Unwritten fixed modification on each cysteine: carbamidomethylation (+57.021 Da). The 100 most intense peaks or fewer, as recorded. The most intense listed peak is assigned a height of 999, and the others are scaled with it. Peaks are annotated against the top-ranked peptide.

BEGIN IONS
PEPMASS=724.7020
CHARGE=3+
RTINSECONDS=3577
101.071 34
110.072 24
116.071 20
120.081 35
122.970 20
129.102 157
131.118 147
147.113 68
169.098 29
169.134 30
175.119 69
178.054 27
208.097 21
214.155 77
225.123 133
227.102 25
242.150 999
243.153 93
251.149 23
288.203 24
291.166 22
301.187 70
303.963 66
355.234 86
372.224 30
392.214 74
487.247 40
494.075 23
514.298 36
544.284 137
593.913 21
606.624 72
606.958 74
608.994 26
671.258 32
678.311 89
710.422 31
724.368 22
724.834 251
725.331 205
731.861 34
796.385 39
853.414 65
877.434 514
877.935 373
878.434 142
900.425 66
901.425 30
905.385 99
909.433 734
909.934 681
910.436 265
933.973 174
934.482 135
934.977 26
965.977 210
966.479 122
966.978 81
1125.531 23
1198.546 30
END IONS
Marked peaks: 101.071 (imm Q) | 129.102 (y1-H2O) | 147.113 (y1) | 214.155 (a2) | 225.123 (b2-NH3) | 227.102 (int PE) | 242.150 (b2) | 243.153 (b2 13C) | 291.166 (y3) | 355.234 (b3) | 392.214 (y4) | 606.624 (y16 3+) | 606.958 (y16 3+ 13C) | 731.861 (y13 2+) | 796.385 (y14 2+) | 877.434 (y16-CH4SO 2+) | 877.935 (y16-CH4SO 2+ 13C) | 878.434 (y16-CH4SO 2+ 13C2) | 900.425 (y16-H2O 2+) | 909.433 (y16 2+) | 909.934 (y16 2+ 13C) | 910.436 (y16 2+ 13C2) | 933.973 (y17-CH4SO 2+) | 934.482 (y17-CH4SO 2+ 13C) | 934.977 (y17-CH4SO 2+ 13C2) | 965.977 (y17 2+) | 966.479 (y17 2+ 13C) | 966.978 (y17 2+ 13C2)
Top hit: LQIPEEEREPVEAIM[Oxidation]TGSK [0.90]
Molecular formula: C92H154N24O34S; Calculated monoisotopic mass: 2171.0780 Da; Precursor error: +2.8 ppm; Bond coverage: 7 of 18; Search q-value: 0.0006; Protein's organism: Mus musculus; Observed mass: 2171.084 Da; Order not fixed by the main ion series: L1-Q2, P4-E5, E7-M15, G17-S18

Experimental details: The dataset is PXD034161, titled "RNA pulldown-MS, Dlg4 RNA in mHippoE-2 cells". organism=Mus musculus. Sample details: strain: mHippoE-2; material: hippocampal cell line lysate; extract: RNA pulldown, streptavidin-agarose, biotin elution. Protease used: trypsin. Acquisition was done on Q Exactive HF.